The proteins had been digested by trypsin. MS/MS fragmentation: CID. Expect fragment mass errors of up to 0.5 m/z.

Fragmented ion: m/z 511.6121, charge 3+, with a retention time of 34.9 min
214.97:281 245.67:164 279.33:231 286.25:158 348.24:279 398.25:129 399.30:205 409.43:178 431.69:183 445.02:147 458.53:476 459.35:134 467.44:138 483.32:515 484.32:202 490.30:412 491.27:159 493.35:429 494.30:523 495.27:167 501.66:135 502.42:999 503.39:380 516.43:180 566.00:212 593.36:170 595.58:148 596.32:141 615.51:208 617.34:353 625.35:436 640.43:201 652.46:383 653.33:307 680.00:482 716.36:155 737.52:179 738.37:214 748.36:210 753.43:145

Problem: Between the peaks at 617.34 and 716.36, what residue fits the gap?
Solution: Spacing 99.02 -> valine (V), residue mass 99.07.

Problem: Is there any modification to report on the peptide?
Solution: No, nothing to report.

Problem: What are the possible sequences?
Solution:
1. RRDEIFVDVVER | 0.99

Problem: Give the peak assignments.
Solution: 279.33 (b(4)++); 409.43 (b(6)++); 458.53 (b(7)++); 502.42 (y(4)); 503.39 (y(4) 13C); 516.43 (b(8)++); 566.00 (b(9)++); 615.51 (b(10)++); 617.34 (y(5)); 680.00 (b(11)++); 716.36 (y(6))

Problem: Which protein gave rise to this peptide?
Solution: MHD domain-containing protein (CHLRE_02g146600v5, A0A2K3E3P6), residues 176 to 187.

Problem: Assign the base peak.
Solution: The peak at m/z 502.42 comes from y(4), that is, the last 4 residues (VVER), charge 1+.

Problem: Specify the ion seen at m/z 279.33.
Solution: The ion b(4)++ accounts for m/z 279.33: the first 4 residues (RRDE), charge 2+.

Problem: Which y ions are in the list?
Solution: y4, y5 and y6.